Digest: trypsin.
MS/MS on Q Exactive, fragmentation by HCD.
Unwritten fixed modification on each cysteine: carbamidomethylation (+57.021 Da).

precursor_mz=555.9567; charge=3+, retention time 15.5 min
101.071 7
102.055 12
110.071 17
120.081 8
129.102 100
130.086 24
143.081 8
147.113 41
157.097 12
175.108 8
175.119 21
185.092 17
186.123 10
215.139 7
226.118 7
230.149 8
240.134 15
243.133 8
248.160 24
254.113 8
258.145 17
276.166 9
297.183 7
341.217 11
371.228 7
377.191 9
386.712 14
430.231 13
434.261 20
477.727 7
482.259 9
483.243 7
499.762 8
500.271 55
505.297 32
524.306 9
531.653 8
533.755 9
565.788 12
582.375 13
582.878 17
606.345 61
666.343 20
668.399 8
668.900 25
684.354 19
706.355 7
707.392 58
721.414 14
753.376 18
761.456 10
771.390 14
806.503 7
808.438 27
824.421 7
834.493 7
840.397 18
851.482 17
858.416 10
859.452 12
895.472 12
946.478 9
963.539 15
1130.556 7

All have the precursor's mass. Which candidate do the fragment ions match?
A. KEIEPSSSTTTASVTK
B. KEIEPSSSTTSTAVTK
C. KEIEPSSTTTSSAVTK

KEIEPSSSTTTASVTK, listed as A.

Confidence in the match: 99%
Peak assignments: y_1-H2O (129.10); y_6 (606.35); y_7 (707.39); b_4 (500.27); y_1 (147.11); y_5 (505.30); y_8 (808.44); y_2 (248.16); y_1-NH3 (130.09); b_6-H2O (666.34); y_4 (434.26); b_6 (684.35); b_7-H2O (753.38); b_2 (258.15); internal PS (185.09); b_2-H2O (240.13); b_7 (771.39); internal PS-CO (157.10); imm E (102.06); y_9 (895.47); b_8 (858.42); b_4-H2O (482.26); b_7-H2O 2+ (377.19); a_2 (230.15); internal EI (243.13); b_3 (371.23); internal EI-CO (215.14); b_4-NH3 (483.24)